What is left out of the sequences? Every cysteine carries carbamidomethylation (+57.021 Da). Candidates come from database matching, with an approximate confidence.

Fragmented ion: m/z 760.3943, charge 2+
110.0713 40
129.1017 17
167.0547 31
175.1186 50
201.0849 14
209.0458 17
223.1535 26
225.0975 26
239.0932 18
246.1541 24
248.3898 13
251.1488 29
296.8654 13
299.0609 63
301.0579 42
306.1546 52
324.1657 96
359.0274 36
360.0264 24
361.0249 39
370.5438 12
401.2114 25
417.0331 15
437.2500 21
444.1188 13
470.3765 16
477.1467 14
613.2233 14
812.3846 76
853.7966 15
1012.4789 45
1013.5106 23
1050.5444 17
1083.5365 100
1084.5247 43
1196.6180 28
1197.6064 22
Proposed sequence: VSHLASLPQGEPER
How sure: high
Modifications: none | Elemental formula: C65H106N20O22 | Theoretical neutral mass: 1518.7791 Da | Precursor mass error: -3.3 ppm | Share of listed intensity explained: 49% | Observed mass: 1518.774 Da
Explained peaks:
* 175.1186 = y1
* 401.2114 = y3
* 812.3846 = y7
* 1083.5365 = y10
* 1196.6180 = y11
* 324.1657 = b3
* 437.2500 = b4
* 306.1546 = b3-H2O
* 223.1535 = HL-CO internal
* 225.0975 = SH internal
* 251.1488 = HL internal
* 110.0713 = imm H

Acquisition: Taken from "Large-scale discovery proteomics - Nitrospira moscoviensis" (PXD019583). Organism(s): Nitrospira moscoviensis. Protein digestion was performed with trypsin. MS/MS acquired on Q Exactive.